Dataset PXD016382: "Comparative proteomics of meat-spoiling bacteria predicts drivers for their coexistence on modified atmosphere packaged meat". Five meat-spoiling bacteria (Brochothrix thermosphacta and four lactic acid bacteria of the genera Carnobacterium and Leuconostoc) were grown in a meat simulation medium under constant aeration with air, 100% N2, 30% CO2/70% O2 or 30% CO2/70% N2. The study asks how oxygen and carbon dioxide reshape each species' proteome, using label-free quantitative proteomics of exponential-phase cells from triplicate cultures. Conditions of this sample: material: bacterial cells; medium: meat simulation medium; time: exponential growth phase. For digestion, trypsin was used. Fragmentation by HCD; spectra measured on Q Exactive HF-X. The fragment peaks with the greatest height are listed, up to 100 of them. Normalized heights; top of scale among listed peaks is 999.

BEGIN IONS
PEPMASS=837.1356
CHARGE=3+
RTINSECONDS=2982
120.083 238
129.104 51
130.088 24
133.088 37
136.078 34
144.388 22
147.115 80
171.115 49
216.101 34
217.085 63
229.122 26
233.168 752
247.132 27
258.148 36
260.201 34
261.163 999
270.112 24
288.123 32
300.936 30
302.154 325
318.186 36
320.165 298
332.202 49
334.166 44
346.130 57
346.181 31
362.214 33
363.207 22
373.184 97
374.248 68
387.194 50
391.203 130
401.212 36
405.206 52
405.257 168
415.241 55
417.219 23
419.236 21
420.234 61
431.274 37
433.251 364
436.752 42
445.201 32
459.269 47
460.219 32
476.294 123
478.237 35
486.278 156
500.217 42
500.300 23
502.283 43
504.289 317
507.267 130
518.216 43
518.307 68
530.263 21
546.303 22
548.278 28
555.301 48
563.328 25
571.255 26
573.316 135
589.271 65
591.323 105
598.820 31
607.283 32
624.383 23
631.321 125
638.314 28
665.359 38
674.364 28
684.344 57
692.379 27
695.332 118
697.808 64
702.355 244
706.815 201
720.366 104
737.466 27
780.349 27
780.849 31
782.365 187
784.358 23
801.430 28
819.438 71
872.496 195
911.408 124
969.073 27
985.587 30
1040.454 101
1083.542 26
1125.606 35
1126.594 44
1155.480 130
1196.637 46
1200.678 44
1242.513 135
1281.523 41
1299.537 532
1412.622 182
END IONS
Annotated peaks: 129.104 is y(1)-18, 130.088 is y(1)-17, 147.115 is y(1), 217.085 is b(2), 346.130 is b(3), 436.752 is y(8)^2, 445.201 is b(4), 598.820 is b(11)^2, 872.496 is y(8), 969.073 is y(18)^2, 985.587 is y(9), 1083.542 is b(10), 1196.637 is b(11), 1200.678 is y(11)
Plausible peptides:
#1 SEEVQPAKDVLISQLPNLSDAKK, 0.90
Molecular formula: C109H185N29O38
Mass error: +16.5 ppm
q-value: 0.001
Taxon: Brochothrix thermosphacta
Order taken from the database: S1-E2, P6-V10, S13-Q14, P16-K22
Likely interfering peptide: LFIGSDEESGMSC[+57.0215]LK (2+), giving 260.201 is y(2), 261.163 is b(2), 374.248 is b(3), 420.234 is y(3), 431.274 is b(4), 507.267 is y(4), 518.307 is b(5), 638.314 is y(5), 695.332 is y(6), 782.365 is y(7), 911.408 is y(8), 1040.454 is y(9), 1155.480 is y(10), 1242.513 is y(11), 1299.537 is y(12), 1412.622 is y(13)